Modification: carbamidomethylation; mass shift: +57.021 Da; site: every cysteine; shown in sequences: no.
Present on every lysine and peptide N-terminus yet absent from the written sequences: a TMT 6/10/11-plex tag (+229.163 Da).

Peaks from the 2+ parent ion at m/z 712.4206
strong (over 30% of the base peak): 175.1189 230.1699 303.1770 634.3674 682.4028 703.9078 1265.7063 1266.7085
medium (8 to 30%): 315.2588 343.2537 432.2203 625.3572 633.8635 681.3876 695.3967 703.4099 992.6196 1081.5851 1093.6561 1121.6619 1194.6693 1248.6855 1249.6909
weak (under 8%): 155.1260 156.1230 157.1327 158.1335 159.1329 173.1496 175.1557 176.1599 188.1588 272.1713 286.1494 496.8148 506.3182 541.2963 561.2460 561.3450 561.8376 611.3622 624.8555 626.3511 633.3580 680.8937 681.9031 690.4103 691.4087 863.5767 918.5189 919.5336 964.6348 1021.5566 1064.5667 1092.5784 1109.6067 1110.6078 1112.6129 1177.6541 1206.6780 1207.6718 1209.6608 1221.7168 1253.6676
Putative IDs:
#1 IYKEEQR 99%
Formula: C58[13C]8H108N14[15N]2O18; Calculated monoisotopic mass: 1422.8237 Da; Mass error: +2.1 ppm; Matched intensity: 48%; Bonds covered: 6 of 6; Observed mass: 1422.827 Da; Stretches of unproven order: none
Annotated peaks:
mz,ion
175.1189,y1
230.1699,cleaved tag
286.1494,y2-NH3
303.1770,y2
315.2588,a1
343.2537,b1
432.2203,y3
496.8148,b4^2
506.3182,b2
541.2963,y6^2
703.4099,parent-H2O^2
703.9078,parent-NH3^2
863.5767,b3
918.5189,y5
992.6196,b4
1064.5667,y6-NH3
1081.5851,y6
1121.6619,b5

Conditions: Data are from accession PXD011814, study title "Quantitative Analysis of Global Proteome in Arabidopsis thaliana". The sample analysed here came from Arabidopsis thaliana. The peptides result from digestion with trypsin. Run on Q Exactive, fragmented with HCD.